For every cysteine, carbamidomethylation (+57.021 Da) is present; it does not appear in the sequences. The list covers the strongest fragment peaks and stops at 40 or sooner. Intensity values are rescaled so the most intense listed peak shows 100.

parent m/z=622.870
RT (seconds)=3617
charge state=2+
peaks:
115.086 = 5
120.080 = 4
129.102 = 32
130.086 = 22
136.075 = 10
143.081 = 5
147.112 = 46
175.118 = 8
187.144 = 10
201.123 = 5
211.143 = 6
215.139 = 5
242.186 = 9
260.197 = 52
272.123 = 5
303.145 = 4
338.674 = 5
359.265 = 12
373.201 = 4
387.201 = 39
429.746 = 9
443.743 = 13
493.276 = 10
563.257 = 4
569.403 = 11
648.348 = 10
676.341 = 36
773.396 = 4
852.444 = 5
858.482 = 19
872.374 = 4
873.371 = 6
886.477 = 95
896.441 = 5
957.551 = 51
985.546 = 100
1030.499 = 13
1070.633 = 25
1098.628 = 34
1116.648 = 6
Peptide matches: {"YRENLPLVLK": "99%"}
Chemical formula: C58H97N15O15 | Protein match: ATP-binding cassette sub-family C member 5 (ABCC5, O15440) | Residues: 1202-1211 | Stretches of unproven order: Y1-N4
Marked peaks:
m/z 147.112: y1+
m/z 260.197: y2+
m/z 359.265: y3+
m/z 569.403: y5+
m/z 563.257: b4+
m/z 676.341: b5+
m/z 338.674: b5++
m/z 773.396: b6+
m/z 387.201: b6++
m/z 886.477: b7+
m/z 443.743: b7++
m/z 985.546: b8+
m/z 493.276: b8++
m/z 1098.628: b9+
m/z 129.102: y1-H2O+
m/z 130.086: y1-NH3+
m/z 242.186: y2-H2O+
m/z 303.145: b2-NH3+
m/z 648.348: a5+
m/z 858.482: a7+
m/z 957.551: a8+
m/z 1070.633: a9+
m/z 211.143: internal-LP
m/z 136.075: immonium Y

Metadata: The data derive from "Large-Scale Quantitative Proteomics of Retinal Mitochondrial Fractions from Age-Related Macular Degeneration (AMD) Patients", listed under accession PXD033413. The sample was sourced from Homo sapiens. The sample: material: retinal pigment epithelium, organelle-enriched fraction; clinical group: early AMD (Minnesota Grading System stage 2). Protease: trypsin. Tandem mass spectra were obtained on Orbitrap Fusion Lumos.